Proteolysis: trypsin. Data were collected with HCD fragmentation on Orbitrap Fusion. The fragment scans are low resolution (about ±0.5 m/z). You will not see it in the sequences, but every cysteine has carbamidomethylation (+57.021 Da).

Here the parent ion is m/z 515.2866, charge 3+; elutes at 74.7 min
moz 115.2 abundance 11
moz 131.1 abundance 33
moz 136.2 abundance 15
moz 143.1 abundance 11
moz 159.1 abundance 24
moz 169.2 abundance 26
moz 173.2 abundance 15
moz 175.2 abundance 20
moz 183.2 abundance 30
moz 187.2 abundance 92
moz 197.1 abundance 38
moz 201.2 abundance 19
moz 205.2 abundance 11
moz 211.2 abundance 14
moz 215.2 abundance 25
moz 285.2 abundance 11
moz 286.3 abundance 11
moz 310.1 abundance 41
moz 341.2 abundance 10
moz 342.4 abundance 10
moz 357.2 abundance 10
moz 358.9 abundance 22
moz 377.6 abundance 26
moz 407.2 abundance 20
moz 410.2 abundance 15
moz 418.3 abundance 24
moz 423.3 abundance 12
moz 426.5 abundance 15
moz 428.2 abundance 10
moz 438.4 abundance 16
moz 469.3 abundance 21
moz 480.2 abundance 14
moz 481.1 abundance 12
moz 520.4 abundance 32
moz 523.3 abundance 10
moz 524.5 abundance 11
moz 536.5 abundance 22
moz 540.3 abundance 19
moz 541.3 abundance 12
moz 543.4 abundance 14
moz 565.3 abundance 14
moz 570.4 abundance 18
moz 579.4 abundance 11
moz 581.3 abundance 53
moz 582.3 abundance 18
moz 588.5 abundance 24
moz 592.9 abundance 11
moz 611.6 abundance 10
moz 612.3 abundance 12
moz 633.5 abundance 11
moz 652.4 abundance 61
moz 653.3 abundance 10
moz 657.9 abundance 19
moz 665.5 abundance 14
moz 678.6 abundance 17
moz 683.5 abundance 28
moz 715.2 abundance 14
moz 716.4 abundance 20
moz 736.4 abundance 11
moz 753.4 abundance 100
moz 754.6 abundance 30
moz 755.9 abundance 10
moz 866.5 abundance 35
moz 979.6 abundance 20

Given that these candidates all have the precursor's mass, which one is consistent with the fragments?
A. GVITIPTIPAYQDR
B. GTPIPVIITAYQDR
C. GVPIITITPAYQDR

Choice B, GTPIPVIITAYQDR. The counts of b and y ions that match are 4 for A, 12 for B and 5 for C.

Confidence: confident
Matched peaks:
131.1  a2
136.2  imm Y
159.1  b2
175.2  y1
418.3  y3
581.3  y4
582.3  y4 isotope
588.5  y10++
652.4  y5
653.3  y5 isotope
678.6  b7
753.4  y6
754.6  y6 isotope
866.5  y7
979.6  y8